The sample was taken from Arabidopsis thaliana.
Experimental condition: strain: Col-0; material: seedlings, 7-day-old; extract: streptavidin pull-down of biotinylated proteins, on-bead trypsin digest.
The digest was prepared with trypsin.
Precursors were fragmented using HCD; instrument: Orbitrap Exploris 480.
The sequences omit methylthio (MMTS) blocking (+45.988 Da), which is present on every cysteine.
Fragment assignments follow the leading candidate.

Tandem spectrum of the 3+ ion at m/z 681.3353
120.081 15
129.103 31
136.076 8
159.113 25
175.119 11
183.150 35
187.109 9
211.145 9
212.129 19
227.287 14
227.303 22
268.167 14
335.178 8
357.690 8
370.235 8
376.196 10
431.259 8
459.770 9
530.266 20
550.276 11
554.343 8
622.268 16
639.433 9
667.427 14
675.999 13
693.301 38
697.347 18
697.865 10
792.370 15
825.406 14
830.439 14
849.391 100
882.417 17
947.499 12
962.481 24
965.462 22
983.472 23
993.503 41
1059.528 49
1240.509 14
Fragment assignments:
175.119 y1
376.196 y3
622.268 y5
693.301 y6
792.370 y7
849.391 y8
962.481 y9
1059.528 y10
530.266 y10++
550.276 b6
697.347 b7
825.406 b8
882.417 b9
983.472 b10
965.462 b10-H2O
183.150 int. PI-CO
211.145 int. PI
268.167 int. PIG
120.081 immonium F
Assignment: ALHGGNFQGTPIGVAMDNSR
Reliability: 99%
Mods: none
Chemical formula: C86H136N28O28S
Theoretical neutral mass: 2040.9800 Da
Mass error: +2.0 ppm
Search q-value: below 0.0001
Observed mass: 2040.984 Da
Residues whose order the peaks leave open: A1-N6, M16-D17, N18-S19